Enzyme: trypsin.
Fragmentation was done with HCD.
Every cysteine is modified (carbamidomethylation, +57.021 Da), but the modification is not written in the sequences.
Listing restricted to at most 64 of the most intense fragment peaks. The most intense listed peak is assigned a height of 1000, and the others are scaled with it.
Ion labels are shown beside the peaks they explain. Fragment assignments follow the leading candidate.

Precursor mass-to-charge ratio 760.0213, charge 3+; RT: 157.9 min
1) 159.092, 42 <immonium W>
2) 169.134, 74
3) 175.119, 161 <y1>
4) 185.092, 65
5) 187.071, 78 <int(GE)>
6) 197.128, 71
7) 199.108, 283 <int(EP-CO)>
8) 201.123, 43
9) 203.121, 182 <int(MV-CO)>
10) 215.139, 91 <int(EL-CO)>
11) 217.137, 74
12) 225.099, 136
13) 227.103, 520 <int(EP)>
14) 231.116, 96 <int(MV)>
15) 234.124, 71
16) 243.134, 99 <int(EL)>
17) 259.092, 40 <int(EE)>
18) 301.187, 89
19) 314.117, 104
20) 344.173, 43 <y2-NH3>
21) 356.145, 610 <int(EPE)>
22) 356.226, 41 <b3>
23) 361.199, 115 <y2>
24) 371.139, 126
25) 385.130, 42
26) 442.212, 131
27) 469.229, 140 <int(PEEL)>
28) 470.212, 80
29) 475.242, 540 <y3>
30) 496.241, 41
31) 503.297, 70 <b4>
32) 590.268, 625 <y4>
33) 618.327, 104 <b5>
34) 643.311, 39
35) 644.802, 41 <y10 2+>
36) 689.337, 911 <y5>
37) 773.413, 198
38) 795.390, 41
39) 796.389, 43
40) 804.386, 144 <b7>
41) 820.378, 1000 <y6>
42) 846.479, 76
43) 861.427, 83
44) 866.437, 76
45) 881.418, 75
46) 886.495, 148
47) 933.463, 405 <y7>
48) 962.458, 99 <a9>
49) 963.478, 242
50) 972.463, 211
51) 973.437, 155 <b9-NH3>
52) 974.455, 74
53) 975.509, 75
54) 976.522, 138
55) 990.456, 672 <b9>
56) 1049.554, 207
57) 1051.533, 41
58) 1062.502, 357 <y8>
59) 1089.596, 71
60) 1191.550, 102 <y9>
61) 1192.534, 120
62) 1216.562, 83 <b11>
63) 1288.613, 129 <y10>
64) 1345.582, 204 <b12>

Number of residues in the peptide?
It contains 19 residues.

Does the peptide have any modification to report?
Yes, it carries deamidation on N5.

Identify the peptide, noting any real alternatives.
1) KLNFN[+0.9840]GEGEPEELMVDNWR 0.98

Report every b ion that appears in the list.
b3, b4, b5, b7, b9, b11 and b12.

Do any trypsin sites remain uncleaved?
Number missed: 1, directly after K1.

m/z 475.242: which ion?
The signal at m/z 475.242 is annotated y3: the last 3 residues (NWR), charge 1+.